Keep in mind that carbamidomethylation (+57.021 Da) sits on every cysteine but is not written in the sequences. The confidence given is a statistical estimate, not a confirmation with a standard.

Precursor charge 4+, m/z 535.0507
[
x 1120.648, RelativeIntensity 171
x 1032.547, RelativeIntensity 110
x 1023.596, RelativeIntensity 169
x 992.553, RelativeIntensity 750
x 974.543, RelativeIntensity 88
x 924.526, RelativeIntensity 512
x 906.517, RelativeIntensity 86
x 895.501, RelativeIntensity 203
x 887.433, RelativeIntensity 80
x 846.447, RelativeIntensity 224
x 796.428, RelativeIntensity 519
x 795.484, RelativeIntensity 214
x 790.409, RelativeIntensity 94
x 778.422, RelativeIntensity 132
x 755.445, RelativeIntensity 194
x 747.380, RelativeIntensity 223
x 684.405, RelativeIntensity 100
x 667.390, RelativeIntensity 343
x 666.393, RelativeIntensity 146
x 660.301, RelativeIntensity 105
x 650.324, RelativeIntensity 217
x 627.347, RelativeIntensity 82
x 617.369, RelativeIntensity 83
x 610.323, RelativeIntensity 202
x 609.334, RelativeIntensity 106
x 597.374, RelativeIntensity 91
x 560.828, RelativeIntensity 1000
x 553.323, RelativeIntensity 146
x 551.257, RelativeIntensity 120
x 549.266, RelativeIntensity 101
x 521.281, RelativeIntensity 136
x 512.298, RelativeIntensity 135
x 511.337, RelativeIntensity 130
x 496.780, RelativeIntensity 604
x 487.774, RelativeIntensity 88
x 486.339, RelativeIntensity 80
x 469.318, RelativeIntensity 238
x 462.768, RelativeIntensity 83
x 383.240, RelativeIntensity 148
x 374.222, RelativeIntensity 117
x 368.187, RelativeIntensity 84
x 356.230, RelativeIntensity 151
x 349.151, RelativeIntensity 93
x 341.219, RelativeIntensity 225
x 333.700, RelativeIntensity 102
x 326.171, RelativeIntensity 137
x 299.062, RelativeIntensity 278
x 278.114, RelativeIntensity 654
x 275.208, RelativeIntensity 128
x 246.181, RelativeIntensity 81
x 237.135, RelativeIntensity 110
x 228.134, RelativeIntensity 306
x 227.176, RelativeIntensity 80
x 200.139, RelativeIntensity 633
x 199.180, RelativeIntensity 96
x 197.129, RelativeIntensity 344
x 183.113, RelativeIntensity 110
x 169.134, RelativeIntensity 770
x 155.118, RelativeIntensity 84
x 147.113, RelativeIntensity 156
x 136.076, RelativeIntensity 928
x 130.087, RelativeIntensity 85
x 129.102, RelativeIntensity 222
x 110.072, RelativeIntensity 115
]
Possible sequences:
  NLIQSAYNLPVEGNIHVKK 99%
PTMs: none | Formula: C96H157N27O28 | Precursor error: +2.1 ppm | Protein: Gastrin-releasing peptide receptor (GRPR, P30550) | Position in protein: 236-254 | Species: Homo sapiens
Ion assignments: imm(H) at 110.072; y1-H2O at 129.102; y1-NH3 at 130.087; imm(Y) at 136.076; y1 at 147.113; internal PV-CO at 169.134; internal PV at 197.129; internal LI-CO at 199.180; a2 at 200.139; internal LI at 227.176; b2 at 228.134; internal HV at 237.135; y2 at 275.208; internal YN at 278.114; internal PVE at 326.171; b3 at 341.219; internal AYN at 349.151; y10^3+ at 374.222; y8^2+ at 462.768; y4 at 511.337; y9^2+ at 512.298; y10^2+ at 560.828; b6-H2O at 609.334; b6-NH3 at 610.323; y11^2+ at 617.369; b6 at 627.347; b7 at 790.409; y7 at 795.484; b8-NH3 at 887.433; y8-H2O at 906.517; y8 at 924.526; y9 at 1023.596; y10 at 1120.648

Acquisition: Species sampled: Homo sapiens. The protease used was trypsin. Ion dissociation was performed by HCD.